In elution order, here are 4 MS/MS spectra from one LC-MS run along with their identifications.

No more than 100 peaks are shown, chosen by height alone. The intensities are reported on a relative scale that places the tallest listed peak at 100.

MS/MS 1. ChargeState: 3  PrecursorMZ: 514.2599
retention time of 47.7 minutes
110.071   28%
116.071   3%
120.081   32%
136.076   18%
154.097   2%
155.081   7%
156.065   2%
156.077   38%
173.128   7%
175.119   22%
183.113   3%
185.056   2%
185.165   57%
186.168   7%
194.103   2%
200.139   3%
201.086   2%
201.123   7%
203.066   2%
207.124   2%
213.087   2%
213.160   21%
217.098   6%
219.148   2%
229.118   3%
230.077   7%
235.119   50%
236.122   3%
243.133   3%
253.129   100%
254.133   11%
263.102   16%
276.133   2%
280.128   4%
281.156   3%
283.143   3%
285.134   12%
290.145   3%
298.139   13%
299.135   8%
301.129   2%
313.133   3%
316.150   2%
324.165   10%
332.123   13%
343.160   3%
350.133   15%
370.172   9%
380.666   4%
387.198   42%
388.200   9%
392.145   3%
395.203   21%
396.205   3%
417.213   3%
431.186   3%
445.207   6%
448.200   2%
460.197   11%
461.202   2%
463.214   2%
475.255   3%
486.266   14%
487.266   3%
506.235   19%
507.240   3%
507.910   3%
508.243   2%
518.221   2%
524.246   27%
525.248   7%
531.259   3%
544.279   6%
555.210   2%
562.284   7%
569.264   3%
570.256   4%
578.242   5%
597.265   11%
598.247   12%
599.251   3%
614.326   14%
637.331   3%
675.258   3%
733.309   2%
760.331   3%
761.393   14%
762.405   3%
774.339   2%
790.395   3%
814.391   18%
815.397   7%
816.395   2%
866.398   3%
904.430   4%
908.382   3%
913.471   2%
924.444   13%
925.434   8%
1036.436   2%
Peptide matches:
#1 IVFDSIDNLEAAPH (99%)
Bond coverage: 11 of 13; Source protein: N-acetyl-D-glucosamine kinase (NAGK, Q9UJ70); Residues: 166-179; Protein's organism: Homo sapiens
Matched peaks: y1 = 156.077, y2 = 253.129, y3 = 324.165, y4 = 395.203, y5 = 524.246, y6 = 637.331, y8 = 866.398, b2 = 213.160, b4 = 475.255, b5 = 562.284, b7 = 790.395, y2-H2O = 235.119, y5-H2O = 506.235, b5-H2O = 544.279, a2 = 185.165, a7 = 762.405, internal SI-CO = 173.128, internal SI-H2O = 183.113, internal DS-H2O = 185.056, internal EA = 201.086, internal SI = 201.123, internal DS = 203.066, internal ID = 229.118, internal DN = 230.077, internal LE = 243.133, internal FD = 263.102, internal DSI-H2O = 298.139, internal DSI = 316.150, internal FDS-H2O = 332.123, internal IDN = 343.160, internal FDS = 350.133, imm H = 110.071, imm F = 120.081, a2 13C = 186.168, y2-H2O 13C = 236.122, y2 13C = 254.133, y4 13C = 396.205, y5-H2O 13C = 507.240, y5 13C = 525.248

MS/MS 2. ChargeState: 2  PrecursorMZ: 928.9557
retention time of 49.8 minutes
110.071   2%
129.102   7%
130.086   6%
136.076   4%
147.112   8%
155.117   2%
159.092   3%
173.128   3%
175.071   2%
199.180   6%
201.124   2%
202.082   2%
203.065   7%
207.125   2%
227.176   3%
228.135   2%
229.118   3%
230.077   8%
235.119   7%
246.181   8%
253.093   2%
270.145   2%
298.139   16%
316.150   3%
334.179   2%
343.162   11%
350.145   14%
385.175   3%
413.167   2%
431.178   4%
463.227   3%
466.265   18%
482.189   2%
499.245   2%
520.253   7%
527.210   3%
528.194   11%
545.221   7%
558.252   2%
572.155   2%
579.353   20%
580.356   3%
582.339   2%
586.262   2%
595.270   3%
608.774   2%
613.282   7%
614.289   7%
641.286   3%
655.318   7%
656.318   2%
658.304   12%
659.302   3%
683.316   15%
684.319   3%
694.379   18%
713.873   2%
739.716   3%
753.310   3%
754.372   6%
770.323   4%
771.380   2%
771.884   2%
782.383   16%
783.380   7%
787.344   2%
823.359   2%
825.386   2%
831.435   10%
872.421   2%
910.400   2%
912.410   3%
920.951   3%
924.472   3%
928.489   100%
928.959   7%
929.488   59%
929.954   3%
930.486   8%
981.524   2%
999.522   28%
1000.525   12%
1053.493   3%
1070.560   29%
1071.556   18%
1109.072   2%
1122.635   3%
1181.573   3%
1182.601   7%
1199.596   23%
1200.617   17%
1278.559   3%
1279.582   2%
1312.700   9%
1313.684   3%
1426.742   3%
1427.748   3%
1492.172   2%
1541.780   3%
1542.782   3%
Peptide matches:
#1 DSIDNLEAAPHDIGYVK (98%)
Bond coverage: 13 of 16; Source protein: N-acetyl-D-glucosamine kinase (NAGK, Q9UJ70); Residues: 169-185; Protein's organism: Homo sapiens
Matched peaks: y1 = 147.112, y2 = 246.181, y4 = 466.265, y5 = 579.353, y6 = 694.379, y7 = 831.435, y9 = 999.522, y10 = 1070.560, y11 = 1199.596, y12 = 1312.700, y13 = 1426.742, y13++ = 713.873, y14 = 1541.780, y14++ = 771.380, b2 = 203.065, b3 = 316.150, b4 = 431.178, b5 = 545.221, b6 = 658.304, b7 = 787.344, b12 = 1278.559, y1-H2O = 129.102, y1-NH3 = 130.086, y9-H2O = 981.524, y11-H2O = 1181.573, b3-H2O = 298.139, b4-H2O = 413.167, b5-H2O = 527.210, b5-NH3 = 528.194, b6-NH3 = 641.286, b7-NH3 = 770.323, b9-NH3 = 912.410, a2 = 175.071, precursor++ = 928.959, internal SI-CO = 173.128, internal SI = 201.124, internal DN-CO = 202.082, internal PH-CO = 207.125, internal NL = 228.135, internal ID = 229.118, internal DN = 230.077, internal PH = 235.119, internal HD = 253.093, internal IGY = 334.179, internal IDN = 343.162, internal PHD = 350.145, internal PHDI = 463.227, internal PHDIG = 520.253, internal PHDIGY = 683.316, imm H = 110.071, imm Y = 136.076, y5 13C = 580.356, b6 13C = 659.302, internal PHDIGY 13C = 684.319, y14++ 13C = 771.884, y9 13C = 1000.525, y10 13C = 1071.556, y13 13C = 1427.748, y14 13C = 1542.782

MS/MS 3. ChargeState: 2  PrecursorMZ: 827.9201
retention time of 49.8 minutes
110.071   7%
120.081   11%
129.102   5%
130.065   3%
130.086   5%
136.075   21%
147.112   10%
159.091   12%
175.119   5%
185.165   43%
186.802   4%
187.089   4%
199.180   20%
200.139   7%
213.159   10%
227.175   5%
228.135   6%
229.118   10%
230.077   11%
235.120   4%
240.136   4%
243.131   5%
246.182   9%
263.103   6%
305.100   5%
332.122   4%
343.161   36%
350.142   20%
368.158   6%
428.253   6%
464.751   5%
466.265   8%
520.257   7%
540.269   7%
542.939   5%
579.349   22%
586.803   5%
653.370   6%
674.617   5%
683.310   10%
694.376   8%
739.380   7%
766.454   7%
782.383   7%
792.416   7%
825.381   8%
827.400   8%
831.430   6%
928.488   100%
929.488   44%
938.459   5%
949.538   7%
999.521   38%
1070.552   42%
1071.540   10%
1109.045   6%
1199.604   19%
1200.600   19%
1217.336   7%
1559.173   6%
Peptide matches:
#1 IDNLEAAPHDIGYVK (90%)
Bond coverage: 12 of 14; Source protein: N-acetyl-D-glucosamine kinase (NAGK, Q9UJ70); Residues: 171-185; Protein's organism: Homo sapiens
Matched peaks: y1 = 147.112, y2 = 246.182, y4 = 466.265, y5 = 579.349, y6 = 694.376, y7 = 831.430, y8 = 928.488, y8++ = 464.751, y9 = 999.521, y10 = 1070.552, y11 = 1199.604, b2 = 229.118, b3 = 343.161, y1-H2O = 129.102, y1-NH3 = 130.086, internal NL-CO = 200.139, internal NL = 228.135, internal DN = 230.077, internal PH = 235.120, internal AAP = 240.136, internal LE = 243.131, internal PHD = 350.142, internal PHDIGY = 683.310, imm H = 110.071, imm Y = 136.075, y8 13C = 929.488, y11 13C = 1200.600

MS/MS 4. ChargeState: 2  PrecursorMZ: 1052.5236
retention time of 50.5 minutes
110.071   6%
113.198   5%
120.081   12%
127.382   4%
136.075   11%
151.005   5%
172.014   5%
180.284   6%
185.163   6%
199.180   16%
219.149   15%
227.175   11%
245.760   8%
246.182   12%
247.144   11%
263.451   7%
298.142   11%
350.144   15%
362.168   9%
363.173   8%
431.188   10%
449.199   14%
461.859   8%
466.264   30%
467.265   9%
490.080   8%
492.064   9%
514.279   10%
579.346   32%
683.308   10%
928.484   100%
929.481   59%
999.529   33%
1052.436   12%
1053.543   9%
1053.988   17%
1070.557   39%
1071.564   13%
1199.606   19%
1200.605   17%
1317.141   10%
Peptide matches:
#1 VFDSIDNLEAAPHDIGYVK selected as M+1 (90%)
Bond coverage: 10 of 18; Source protein: N-acetyl-D-glucosamine kinase (NAGK, Q9UJ70); Residues: 167-185; Protein's organism: Homo sapiens
Matched peaks: y2 = 246.182, y4 = 466.264, y5 = 579.346, y8 = 928.484, y9 = 999.529, y10 = 1070.557, y11 = 1199.606, b2 = 247.144, b3 = 362.168, b4 = 449.199, b4-H2O = 431.188, a2 = 219.149, internal PHD = 350.144, internal PHDIGY = 683.308, imm H = 110.071, imm F = 120.081, imm Y = 136.075, y4 13C = 467.265, y8 13C = 929.481, y10 13C = 1071.564, y11 13C = 1200.605

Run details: Sample organism: Homo sapiens. Acquired with HCD fragmentation.